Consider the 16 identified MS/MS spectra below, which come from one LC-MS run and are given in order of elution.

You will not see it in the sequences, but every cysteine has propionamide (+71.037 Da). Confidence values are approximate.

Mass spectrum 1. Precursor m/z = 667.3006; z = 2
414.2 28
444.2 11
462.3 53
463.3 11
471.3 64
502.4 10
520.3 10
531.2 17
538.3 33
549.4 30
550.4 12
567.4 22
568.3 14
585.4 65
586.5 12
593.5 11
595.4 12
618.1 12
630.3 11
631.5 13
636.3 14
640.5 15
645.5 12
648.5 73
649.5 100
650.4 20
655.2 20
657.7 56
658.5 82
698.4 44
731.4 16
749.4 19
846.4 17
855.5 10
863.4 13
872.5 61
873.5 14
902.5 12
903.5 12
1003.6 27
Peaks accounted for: 414.2 -> y4; 471.3 -> y5 +G; 585.4 -> y6 +N; 698.4 -> y7 +L; 872.5 -> y8 +C; 1003.6 -> y9 +M; 502.4 -> y9 2+; 595.4 -> y11 2+ +GE; 462.3 -> b5; 636.3 -> b6 +C; 749.4 -> b7 +L; 863.4 -> b8 +N; 855.5 -> y8-NH3; 444.2 -> b5-H2O; 731.4 -> b7-H2O; 846.4 -> b8-NH3; 902.5 -> b9-H2O; 658.5 -> precursor-H2O 2+; 463.3 -> b5 isotope; 586.5 -> y6 isotope; 873.5 -> y8 isotope
Peptide matches:
#1 GSGEMCLNGPAAR 99%
Elemental formula: C52H88N18O19S2; Calculated monoisotopic mass: 1332.5915 Da; Error: -3.6 ppm; Intensity explained: 55%; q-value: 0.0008

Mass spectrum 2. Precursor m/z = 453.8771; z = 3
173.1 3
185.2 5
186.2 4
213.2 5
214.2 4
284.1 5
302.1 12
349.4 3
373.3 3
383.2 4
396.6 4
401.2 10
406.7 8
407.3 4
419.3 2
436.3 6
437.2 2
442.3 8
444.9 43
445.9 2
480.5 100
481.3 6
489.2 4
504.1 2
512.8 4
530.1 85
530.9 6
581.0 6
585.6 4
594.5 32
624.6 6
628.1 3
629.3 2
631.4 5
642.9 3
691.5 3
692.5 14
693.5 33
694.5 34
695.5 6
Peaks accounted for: 349.4 -> y6 2+; 406.7 -> y7 2+ +D; 480.5 -> y8 2+ +F; 530.1 -> y9 2+ +V; 594.5 -> y10 2+ +E; 173.1 -> b2 +DG; 302.1 -> b3 +E; 401.2 -> b4 +V; 284.1 -> b3-H2O; 383.2 -> b4-H2O
Peptide matches:
#1 DGEVFDSSGYKR 90%
Elemental formula: C58H86N16O22; Calculated monoisotopic mass: 1358.6103 Da; Error: -0.6 ppm; Intensity explained: 53%; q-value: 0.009

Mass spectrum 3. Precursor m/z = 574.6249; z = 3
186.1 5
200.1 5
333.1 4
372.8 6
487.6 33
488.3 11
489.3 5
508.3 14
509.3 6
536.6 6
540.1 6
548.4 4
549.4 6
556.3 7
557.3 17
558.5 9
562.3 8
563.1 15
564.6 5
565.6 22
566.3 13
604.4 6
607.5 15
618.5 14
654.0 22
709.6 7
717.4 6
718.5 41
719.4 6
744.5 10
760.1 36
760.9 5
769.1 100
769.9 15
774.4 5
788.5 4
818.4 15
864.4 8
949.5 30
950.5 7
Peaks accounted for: 508.3 -> y4; 607.5 -> y5 +V; 744.5 -> y6 +H; 618.5 -> y10 2+; 654.0 -> y11 2+ +A; 718.5 -> y12 2+ +E; 769.1 -> y13 2+ +T; 186.1 -> b2 +GK; 487.6 -> b5 +TEA; 774.4 -> b14 2+; 760.1 -> y13-H2O 2+; 549.4 -> b10-H2O 2+; 509.3 -> y4 isotope
Peptide matches:
#1 GKTEAYTQVHVFGER 99%
Elemental formula: C76H116N22O24; Calculated monoisotopic mass: 1720.8533 Da; Error: -0.2 ppm; Intensity explained: 55%; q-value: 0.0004

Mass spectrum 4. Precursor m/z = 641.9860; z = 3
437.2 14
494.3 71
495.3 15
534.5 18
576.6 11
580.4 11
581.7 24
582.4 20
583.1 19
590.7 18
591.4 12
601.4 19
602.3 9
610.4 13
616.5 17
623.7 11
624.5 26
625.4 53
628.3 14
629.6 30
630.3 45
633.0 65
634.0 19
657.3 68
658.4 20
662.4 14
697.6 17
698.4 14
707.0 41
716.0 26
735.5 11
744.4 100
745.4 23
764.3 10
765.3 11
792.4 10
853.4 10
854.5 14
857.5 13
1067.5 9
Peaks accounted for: 437.2 -> y3 +YVR; 494.3 -> y4 +G; 657.3 -> y5 +Y; 744.4 -> y6 +S; 857.5 -> y7 +L; 662.4 -> y11 2+; 601.4 -> b7; 1067.5 -> b11; 534.5 -> b11 2+; 590.7 -> b12 2+ +L; 716.0 -> b14 2+ +SY; 625.4 -> b13-H2O 2+; 707.0 -> b14-H2O 2+; 735.5 -> b15-H2O 2+; 495.3 -> y4 isotope; 602.3 -> b7 isotope; 658.4 -> y5 isotope; 745.4 -> y6 isotope
Peptide matches:
#1 GKSGATVYTSDLSYGYVR 90%
Elemental formula: C85H130N22O29; Calculated monoisotopic mass: 1922.9374 Da; Error: -0.6 ppm; Intensity explained: 56%; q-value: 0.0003

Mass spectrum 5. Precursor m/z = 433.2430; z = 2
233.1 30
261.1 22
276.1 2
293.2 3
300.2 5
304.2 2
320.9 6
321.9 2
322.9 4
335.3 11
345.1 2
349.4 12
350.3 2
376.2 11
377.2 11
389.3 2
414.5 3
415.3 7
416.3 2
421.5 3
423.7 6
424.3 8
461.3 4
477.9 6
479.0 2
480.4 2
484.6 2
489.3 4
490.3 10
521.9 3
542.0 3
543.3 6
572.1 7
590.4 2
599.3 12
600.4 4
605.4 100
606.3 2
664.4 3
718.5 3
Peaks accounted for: 276.1 -> y2 +TR; 377.2 -> y3 +T; 490.3 -> y4 +I; 605.4 -> y5 +D; 718.5 -> y6 +L; 261.1 -> b2 +FL; 376.2 -> b3 +D; 489.3 -> b4 +I; 590.4 -> b5 +T; 233.1 -> a2; 461.3 -> a4; 424.3 -> precursor-H2O 2+; 606.3 -> y5 isotope
Peptide matches:
#1 FLDITTR 99%
Elemental formula: C39H64N10O12; Calculated monoisotopic mass: 864.4705 Da; Error: +1.1 ppm; Intensity explained: 63%; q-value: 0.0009

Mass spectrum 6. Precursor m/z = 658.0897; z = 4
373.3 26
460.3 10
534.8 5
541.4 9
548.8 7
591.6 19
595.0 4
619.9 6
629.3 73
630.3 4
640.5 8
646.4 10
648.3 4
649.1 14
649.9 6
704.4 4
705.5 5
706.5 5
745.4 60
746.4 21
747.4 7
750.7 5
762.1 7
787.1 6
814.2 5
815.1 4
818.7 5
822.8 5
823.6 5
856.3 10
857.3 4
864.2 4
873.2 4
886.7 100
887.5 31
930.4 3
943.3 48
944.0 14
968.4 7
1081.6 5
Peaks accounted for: 648.3 -> y6; 745.4 -> y7 +P; 595.0 -> y11 2+; 534.8 -> b10 2+; 787.1 -> b14 2+; 629.3 -> b17 3+ +AQI; 968.4 -> y9-H2O; 591.6 -> b16 3+ or y5; 886.7 -> y16 2+ or b16 2+; 943.3 -> b17 2+ or y17 2+; 746.4 -> y7 isotope
Peptide matches:
#1 KGIDTTKNPIPFEMAQIPGPEM[+15.9949]AK 90%
Elemental formula: C116H189N29O36S2; Calculated monoisotopic mass: 2628.3291 Da; Error: +0.2 ppm; Intensity explained: 60%; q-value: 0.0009

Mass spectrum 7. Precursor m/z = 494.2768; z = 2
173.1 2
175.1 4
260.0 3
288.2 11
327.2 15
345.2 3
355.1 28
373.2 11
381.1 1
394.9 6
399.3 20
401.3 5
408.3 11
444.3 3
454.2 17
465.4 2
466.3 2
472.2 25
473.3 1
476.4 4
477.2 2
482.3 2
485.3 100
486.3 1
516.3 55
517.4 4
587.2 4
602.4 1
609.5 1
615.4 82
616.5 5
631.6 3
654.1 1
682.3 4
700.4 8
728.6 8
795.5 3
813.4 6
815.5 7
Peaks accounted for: 175.1 -> y1 +R; 288.2 -> y2 +L; 401.3 -> y3 +I; 516.3 -> y4 +D; 615.4 -> y5 +V; 728.6 -> y6 +L; 815.5 -> y7 +S; 408.3 -> y7 2+; 173.1 -> b2 +GD; 260.0 -> b3 +S; 373.2 -> b4 +L; 472.2 -> b5 +V; 587.2 -> b6 +D; 700.4 -> b7 +I; 813.4 -> b8 +L; 399.3 -> y7-H2O 2+; 355.1 -> b4-H2O; 454.2 -> b5-H2O; 682.3 -> b7-H2O; 795.5 -> b8-H2O; 345.2 -> a4; 444.3 -> a5; 485.3 -> precursor-H2O 2+; 473.3 -> b5 isotope; 517.4 -> y4 isotope; 616.5 -> y5 isotope
Peptide matches:
#1 GDSLVDILR 99%
Elemental formula: C42H74N12O15; Calculated monoisotopic mass: 986.5397 Da; Error: -0.6 ppm; Intensity explained: 91%; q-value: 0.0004

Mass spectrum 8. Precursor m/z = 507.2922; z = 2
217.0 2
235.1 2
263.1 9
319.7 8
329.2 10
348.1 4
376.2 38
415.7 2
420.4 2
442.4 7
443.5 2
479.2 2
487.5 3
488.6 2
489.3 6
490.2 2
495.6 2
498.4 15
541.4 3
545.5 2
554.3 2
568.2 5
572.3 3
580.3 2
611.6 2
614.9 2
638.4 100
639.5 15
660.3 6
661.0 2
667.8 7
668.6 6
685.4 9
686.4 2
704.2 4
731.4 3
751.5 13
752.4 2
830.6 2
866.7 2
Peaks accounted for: 329.2 -> y3 +GPR; 442.4 -> y4 +I; 541.4 -> y5 +V; 638.4 -> y6 +P; 319.7 -> y6 2+; 751.5 -> y7 +I; 263.1 -> b2 +FD; 376.2 -> b3 +I; 572.3 -> b5 +PV; 685.4 -> b6 +I; 554.3 -> b5-H2O; 235.1 -> a2; 498.4 -> precursor-H2O 2+; 443.5 -> y4 isotope; 639.5 -> y6 isotope; 686.4 -> b6 isotope; 752.4 -> y7 isotope
Peptide matches:
#1 FDIPVIGPR 99%
Elemental formula: C48H76N12O12; Calculated monoisotopic mass: 1012.5706 Da; Error: -0.7 ppm; Intensity explained: 77%; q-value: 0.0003

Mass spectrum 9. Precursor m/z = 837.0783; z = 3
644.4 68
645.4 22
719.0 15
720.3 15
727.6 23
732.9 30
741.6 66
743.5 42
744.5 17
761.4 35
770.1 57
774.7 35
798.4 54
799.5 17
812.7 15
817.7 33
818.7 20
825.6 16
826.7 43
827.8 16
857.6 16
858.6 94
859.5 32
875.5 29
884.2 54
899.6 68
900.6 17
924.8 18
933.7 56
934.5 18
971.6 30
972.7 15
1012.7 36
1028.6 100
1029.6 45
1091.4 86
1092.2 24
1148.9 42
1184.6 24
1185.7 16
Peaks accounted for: 644.4 -> y6; 743.5 -> y7 +V; 858.6 -> y8 +D; 971.6 -> y9 +I; 1028.6 -> y10 +G; 1091.4 -> y20 2+; 1148.9 -> y21 2+ +D; 741.6 -> b13 2+; 770.1 -> b14 2+ +G; 826.7 -> b15 2+ +I; 884.2 -> b16 2+ +D; 933.7 -> b17 2+ +V; 645.4 -> y6 isotope; 744.5 -> y7 isotope; 859.5 -> y8 isotope; 972.7 -> y9 isotope; 1029.6 -> y10 isotope
Peptide matches:
#1 VNDPANEHTFNELGIDVPIDATK 90%
Elemental formula: C109H169N29O39; Calculated monoisotopic mass: 2508.2132 Da; Error: -0.1 ppm; Intensity explained: 60%; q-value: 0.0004

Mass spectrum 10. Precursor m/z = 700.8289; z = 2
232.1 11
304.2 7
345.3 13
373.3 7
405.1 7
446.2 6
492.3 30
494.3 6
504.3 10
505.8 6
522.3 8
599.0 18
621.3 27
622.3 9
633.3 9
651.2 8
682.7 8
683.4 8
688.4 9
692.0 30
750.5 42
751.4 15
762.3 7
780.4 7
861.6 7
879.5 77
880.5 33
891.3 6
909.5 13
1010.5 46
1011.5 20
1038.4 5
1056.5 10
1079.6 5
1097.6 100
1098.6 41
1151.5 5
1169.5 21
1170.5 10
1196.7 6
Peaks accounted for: 232.1 -> y2 +GR; 345.3 -> y3 +L; 492.3 -> y4 +F; 621.3 -> y5 +E; 750.5 -> y6 +E; 879.5 -> y7 +E; 1010.5 -> y8 +M; 505.8 -> y8 2+; 1097.6 -> y9 +S; 1196.7 -> y10 +V; 599.0 -> y10 2+; 304.2 -> b3 +FGV; 522.3 -> b5 +SM; 651.2 -> b6 +E; 780.4 -> b7 +E; 909.5 -> b8 +E; 1056.5 -> b9 +F; 1169.5 -> b10 +L; 861.6 -> y7-H2O; 1079.6 -> y9-H2O; 373.3 -> b4-H2O; 504.3 -> b5-H2O; 633.3 -> b6-H2O; 762.3 -> b7-H2O; 891.3 -> b8-H2O; 1038.4 -> b9-H2O; 1151.5 -> b10-H2O; 494.3 -> a5; 692.0 -> precursor-H2O 2+; 622.3 -> y5 isotope; 751.4 -> y6 isotope; 880.5 -> y7 isotope; 1011.5 -> y8 isotope; 1098.6 -> y9 isotope; 1170.5 -> b10 isotope
Peptide matches:
#1 FGVSMEEEFLGR 99%
Elemental formula: C62H93N15O20S; Calculated monoisotopic mass: 1399.6442 Da; Error: -0.7 ppm; Intensity explained: 95%; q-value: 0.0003

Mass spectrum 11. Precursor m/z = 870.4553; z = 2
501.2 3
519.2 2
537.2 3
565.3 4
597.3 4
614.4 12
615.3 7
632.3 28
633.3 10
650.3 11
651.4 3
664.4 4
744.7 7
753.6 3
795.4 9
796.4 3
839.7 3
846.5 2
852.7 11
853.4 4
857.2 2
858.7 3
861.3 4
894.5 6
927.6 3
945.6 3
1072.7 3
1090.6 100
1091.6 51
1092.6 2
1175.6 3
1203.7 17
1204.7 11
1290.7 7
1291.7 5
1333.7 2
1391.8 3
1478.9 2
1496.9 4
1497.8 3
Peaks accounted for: 565.3 -> y5; 664.4 -> y6 +V; 795.4 -> y7 +M; 894.5 -> y8 +V; 1090.6 -> y10 +PV; 1203.7 -> y11 +L; 1290.7 -> y12 +S; 1391.8 -> y13 +T; 753.6 -> y14 2+ +N; 537.2 -> b5; 650.3 -> b6 +L; 846.5 -> b8 +PV; 945.6 -> b9 +V; 1175.6 -> b11 +MV; 1333.7 -> b13 +TG; 1496.9 -> b14 +Y; 1072.7 -> y10-H2O; 519.2 -> b5-H2O; 632.3 -> b6-H2O; 927.6 -> b9-H2O; 1478.9 -> b14-H2O; 651.4 -> b6 isotope; 796.4 -> y7 isotope; 1091.6 -> y10 isotope; 1204.7 -> y11 isotope; 1291.7 -> y12 isotope; 1497.8 -> b14 isotope
Peptide matches:
#1 SFNTSLPVVMVTGYPK 99%
Elemental formula: C80H126N18O23S; Calculated monoisotopic mass: 1738.8964 Da; Error: -0.2 ppm; Intensity explained: 80%; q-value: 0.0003

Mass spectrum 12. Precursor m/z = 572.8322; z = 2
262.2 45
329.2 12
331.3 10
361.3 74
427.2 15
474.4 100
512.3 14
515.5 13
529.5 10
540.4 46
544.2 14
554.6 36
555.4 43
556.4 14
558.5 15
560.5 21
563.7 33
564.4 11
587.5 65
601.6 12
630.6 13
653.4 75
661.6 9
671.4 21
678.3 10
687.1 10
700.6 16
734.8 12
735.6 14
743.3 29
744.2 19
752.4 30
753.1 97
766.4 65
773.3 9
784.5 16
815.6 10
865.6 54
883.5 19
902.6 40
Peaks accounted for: 262.2 -> y2 +SR; 361.3 -> y3 +V; 474.4 -> y4 +L; 587.5 -> y5 +L; 700.6 -> y6 +L; 815.6 -> y7 +D; 902.6 -> y8 +S; 558.5 -> b5; 671.4 -> b6 +L; 784.5 -> b7 +L; 883.5 -> b8 +V; 427.2 -> b4-H2O; 540.4 -> b5-H2O; 653.4 -> b6-H2O; 865.6 -> b8-H2O; 563.7 -> precursor-H2O 2+
Peptide matches:
#1 ELSDLLLVSR 99%
Elemental formula: C50H89N13O17; Calculated monoisotopic mass: 1143.6499 Da; Error: -0.1 ppm; Intensity explained: 55%; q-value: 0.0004

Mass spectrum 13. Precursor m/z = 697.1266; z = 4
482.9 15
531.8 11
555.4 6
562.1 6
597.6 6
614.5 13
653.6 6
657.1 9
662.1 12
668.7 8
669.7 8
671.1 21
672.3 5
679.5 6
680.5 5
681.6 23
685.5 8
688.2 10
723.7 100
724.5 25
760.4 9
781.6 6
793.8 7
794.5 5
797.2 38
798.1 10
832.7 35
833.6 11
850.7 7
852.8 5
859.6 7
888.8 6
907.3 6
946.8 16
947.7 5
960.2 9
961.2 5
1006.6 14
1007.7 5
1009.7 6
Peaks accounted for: 723.7 -> y14 2+; 482.9 -> y14 3+; 797.2 -> y15 2+ +M[+15.9949]; 531.8 -> y15 3+; 832.7 -> y16 2+ +A; 946.8 -> y18 2+ +DI; 555.4 -> b5; 781.6 -> b7 +II; 1009.7 -> b9 +LD; 562.1 -> b10 2+ +I; 671.1 -> b12 2+ +AM[+15.9949]; 1006.6 -> b19-H2O 2+
Peptide matches:
#1 KTPDLIILDIAM[+15.9949]PGM[+15.9949]DGSEVAGILRK 90%
Elemental formula: C121H209N31O39S2; Calculated monoisotopic mass: 2784.4765 Da; Error: +0.3 ppm; Intensity explained: 53%; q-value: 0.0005

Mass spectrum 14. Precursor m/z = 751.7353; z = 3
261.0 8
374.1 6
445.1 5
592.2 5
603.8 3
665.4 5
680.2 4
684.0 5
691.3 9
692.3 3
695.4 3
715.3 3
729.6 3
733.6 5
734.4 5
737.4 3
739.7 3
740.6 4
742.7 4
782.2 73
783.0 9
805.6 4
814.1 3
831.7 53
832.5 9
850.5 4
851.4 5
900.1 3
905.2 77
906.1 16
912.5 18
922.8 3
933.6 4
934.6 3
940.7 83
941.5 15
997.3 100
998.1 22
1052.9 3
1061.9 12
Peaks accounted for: 933.6 -> y9; 782.2 -> y16 2+; 831.7 -> y17 2+ +V; 905.2 -> y18 2+ +F; 997.3 -> y20 2+ +IA; 1061.9 -> y21 2+ +E; 261.0 -> b2 +ME; 445.1 -> b4 +IA; 592.2 -> b5 +F; 691.3 -> b6 +V; 940.7 -> y19 2+ or b19 2+; 692.3 -> b6 isotope
Peptide matches:
#1 MEIAFVGGSESVLGFNLAGVKK 90%
Elemental formula: C102H165N25O30S; Calculated monoisotopic mass: 2252.1875 Da; Error: -1.5 ppm; Intensity explained: 71%; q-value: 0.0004

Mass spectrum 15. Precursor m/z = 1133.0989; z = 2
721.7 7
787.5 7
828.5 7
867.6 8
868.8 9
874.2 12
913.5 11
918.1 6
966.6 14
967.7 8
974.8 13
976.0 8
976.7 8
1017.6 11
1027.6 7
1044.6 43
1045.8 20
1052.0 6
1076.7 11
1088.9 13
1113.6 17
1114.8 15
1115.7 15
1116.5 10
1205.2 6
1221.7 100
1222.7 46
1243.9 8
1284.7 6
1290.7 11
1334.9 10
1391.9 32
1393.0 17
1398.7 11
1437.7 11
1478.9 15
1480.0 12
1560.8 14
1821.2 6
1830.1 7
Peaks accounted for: 867.6 -> y8; 966.6 -> y9 +V; 1221.7 -> y12 +SPA; 1334.9 -> y13 +I; 1391.9 -> y14 +G; 1478.9 -> y15 +S; 787.5 -> b7; 874.2 -> b8 +S; 1044.6 -> b10 +GI; 1398.7 -> b14; 1830.1 -> b18; 913.5 -> b9-H2O; 1027.6 -> b10-NH3; 1113.6 -> b11-H2O; 967.7 -> y9 isotope; 1045.8 -> b10 isotope; 1222.7 -> y12 isotope; 1393.0 -> y14 isotope; 1480.0 -> y15 isotope
Peptide matches:
#1 NPYALDLSGISPAVFGNIAFAK 90%
Elemental formula: C106H161N25O30; Calculated monoisotopic mass: 2264.1841 Da; Error: -0.4 ppm; Intensity explained: 66%; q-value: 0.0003

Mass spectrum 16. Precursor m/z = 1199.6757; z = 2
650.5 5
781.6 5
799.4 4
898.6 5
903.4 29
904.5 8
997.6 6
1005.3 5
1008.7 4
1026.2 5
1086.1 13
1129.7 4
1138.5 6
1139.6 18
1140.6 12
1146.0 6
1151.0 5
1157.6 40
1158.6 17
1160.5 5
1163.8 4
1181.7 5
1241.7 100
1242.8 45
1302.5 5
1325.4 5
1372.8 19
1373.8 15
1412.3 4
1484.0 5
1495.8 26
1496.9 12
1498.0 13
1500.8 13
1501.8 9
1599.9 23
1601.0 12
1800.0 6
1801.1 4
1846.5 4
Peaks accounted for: 903.4 -> y9; 1241.7 -> y13; 1372.8 -> y14 +M; 1500.8 -> y15 +Q; 1599.9 -> y16 +V; 1800.0 -> y18 +SI; 799.4 -> b8; 898.6 -> b9 +V; 1157.6 -> b11 +QM; 1495.8 -> b15; 781.6 -> b8-H2O; 1008.7 -> b10-H2O; 1139.6 -> b11-H2O; 1129.7 -> a11; 904.5 -> y9 isotope; 1158.6 -> b11 isotope; 1242.8 -> y13 isotope; 1373.8 -> y14 isotope; 1496.9 -> b15 isotope; 1501.8 -> y15 isotope; 1601.0 -> y16 isotope; 1801.1 -> y18 isotope
Peptide matches:
#1 GLDSLLSIVQMPAGIPVATFAIGK 90%
Elemental formula: C110H184N26O31S; Calculated monoisotopic mass: 2397.3342 Da; Error: +1.1 ppm; Intensity explained: 79%; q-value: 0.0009

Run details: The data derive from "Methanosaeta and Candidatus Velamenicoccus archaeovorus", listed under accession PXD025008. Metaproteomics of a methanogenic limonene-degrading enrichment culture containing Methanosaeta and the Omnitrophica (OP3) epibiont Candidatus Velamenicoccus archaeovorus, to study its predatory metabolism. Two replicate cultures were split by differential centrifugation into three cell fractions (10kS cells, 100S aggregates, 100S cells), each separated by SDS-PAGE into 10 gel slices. Conditions of this sample: run type: fraction series; organism: Methanosaeta and Candidatus Velamenicoccus archaeovorus (enrichment culture); material: cells; medium: methanogenic medium with limonene as carbon source; fraction: gel slice 10. Peptides were generated by digestion with trypsin. How were the spectra acquired? On LTQ Orbitrap Velos, using CID. Fragment tolerance: 0.5 m/z.